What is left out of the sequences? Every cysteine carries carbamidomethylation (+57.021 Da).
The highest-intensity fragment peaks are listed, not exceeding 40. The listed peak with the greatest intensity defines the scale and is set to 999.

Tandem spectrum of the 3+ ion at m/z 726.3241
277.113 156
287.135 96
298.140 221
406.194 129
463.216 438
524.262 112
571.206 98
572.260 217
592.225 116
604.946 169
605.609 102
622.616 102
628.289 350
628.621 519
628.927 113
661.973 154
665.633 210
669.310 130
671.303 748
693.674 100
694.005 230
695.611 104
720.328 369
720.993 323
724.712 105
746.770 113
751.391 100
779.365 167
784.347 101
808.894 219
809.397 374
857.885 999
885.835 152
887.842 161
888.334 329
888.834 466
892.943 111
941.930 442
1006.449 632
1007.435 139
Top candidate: VRVS(ph)GQGLHEGHTFEPAEF
Conf.: leaning, 75%
Competing matches: VRVSGQGLHEGHT(ph)FEPAEF (doubtful, 5%); anything else (doubtful, 20%)
Annotation (top candidate): 277.11 -> y2-H2O; 298.14 -> internal EPA; 463.22 -> y4; 572.26 -> b10++; 669.31 -> b12++; 693.67 -> p-H3PO4+++; 694.01 -> p-H3PO4+++ M+1; 720.33 -> p-H2O+++; 808.89 -> b15-H3PO4++; 809.40 -> b15-H3PO4++ M+1; 857.89 -> b15++; 892.94 -> b17-H3PO4++; 941.93 -> b17++; 1006.45 -> b18++

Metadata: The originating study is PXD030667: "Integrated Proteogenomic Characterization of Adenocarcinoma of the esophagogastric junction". Material from Homo sapiens was analysed. The protein sample was treated with trypsin for digestion. Instrument | autoflex.